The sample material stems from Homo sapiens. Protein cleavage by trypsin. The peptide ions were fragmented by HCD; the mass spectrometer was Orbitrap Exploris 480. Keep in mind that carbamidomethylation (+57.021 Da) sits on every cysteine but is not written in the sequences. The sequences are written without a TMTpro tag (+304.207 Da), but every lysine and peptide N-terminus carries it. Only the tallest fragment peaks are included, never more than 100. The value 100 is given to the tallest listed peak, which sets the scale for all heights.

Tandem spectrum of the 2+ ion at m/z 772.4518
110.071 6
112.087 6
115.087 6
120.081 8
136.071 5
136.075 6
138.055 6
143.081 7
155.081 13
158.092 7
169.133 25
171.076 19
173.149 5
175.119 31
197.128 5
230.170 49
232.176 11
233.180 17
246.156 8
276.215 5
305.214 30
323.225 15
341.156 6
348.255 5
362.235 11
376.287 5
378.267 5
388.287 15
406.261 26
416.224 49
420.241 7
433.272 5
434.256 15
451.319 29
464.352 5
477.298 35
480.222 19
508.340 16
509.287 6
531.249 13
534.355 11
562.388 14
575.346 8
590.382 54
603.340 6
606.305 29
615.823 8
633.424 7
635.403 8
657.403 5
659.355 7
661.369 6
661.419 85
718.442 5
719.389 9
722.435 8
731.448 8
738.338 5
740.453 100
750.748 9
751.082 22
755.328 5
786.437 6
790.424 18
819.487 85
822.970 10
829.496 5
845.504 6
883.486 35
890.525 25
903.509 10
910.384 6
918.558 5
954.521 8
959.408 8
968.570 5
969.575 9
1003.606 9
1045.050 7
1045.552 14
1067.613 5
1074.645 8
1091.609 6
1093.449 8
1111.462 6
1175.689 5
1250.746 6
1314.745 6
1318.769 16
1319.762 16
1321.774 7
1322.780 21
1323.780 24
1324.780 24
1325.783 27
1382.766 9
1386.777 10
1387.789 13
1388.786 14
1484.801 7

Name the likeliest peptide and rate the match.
{"TALAPSTM[Oxidation]K": "secure"}

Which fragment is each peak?
cleaved tag (305.214), a1 (378.267), b1 (406.261), y1 (451.319), b2 (477.298), y2-CH4SO (534.355), a3 (562.388), b3 (590.382), a4 (633.424), y3-CH4SO (635.403), b4 (661.419), y4-CH4SO (722.435), precursor-CH4SO²⁺ (740.453), y4 (786.437), y5-CH4SO (819.487), b6 (845.504), y5 (883.486), y6-CH4SO (890.525), y6 (954.521), y7-CH4SO (1003.606), y7 (1067.613), y8-CH4SO (1074.645)

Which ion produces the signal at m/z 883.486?
At m/z 883.486: y5, corresponding to the last 5 residues (PSTMK), charge 1+.